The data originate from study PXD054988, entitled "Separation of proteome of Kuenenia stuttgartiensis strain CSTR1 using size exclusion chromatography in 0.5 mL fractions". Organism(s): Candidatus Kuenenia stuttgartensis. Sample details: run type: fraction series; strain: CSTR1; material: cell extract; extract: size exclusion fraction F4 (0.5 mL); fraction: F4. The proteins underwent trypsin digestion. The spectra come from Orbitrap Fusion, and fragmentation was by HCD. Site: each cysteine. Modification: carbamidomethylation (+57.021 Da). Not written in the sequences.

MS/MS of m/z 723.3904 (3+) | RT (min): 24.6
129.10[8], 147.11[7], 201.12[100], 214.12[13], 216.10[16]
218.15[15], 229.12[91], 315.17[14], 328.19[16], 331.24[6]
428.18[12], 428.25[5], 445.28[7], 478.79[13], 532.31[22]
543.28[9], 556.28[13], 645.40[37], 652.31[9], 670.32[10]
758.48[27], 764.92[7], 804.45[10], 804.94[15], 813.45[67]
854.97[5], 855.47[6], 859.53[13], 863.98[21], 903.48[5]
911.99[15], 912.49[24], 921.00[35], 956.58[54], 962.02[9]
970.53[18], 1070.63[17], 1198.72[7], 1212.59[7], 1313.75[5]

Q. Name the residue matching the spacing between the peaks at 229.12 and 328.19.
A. The residue matching the gap of 99.07 is valine (V), residue mass 99.07.

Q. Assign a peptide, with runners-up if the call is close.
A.
1) DLVNTPSQDKNPTILSNIAK (0.99)

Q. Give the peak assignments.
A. y1-H2O 129.10, y1 147.11, a2 201.12, internal VN 214.12, internal NT 216.10, y2 218.15, b2 229.12, internal VNT 315.17, b3 328.19, y3 331.24, internal PSQD 428.18, y4-NH3 428.25, y4 445.28, y9++ 478.79, y5 532.31, b5 543.28, internal PSQDK 556.28, y6 645.40, internal PSQDKN 670.32, y7 758.48, y14++ 764.92, y15-H2O++ 804.45, y15-NH3++ 804.94, y15++ 813.45, y16-H2O++ 854.97, y16-NH3++ 855.47, y8 859.53, y16++ 863.98, y17-H2O++ 911.99, y17-NH3++ 912.49, y17++ 921.00, y9 956.58, y18-NH3++ 962.02, y18++ 970.53, y10 1070.63, y11 1198.72, b11 1212.59, y12 1313.75

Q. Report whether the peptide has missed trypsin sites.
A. 1 left uncut: after K10.

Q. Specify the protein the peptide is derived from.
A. Probable cytosol aminopeptidase (pepA, Q1Q646, Kuenenia stuttgartiensis), residues 190 to 209.

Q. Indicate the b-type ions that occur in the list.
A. b2, b3, b5 and b11.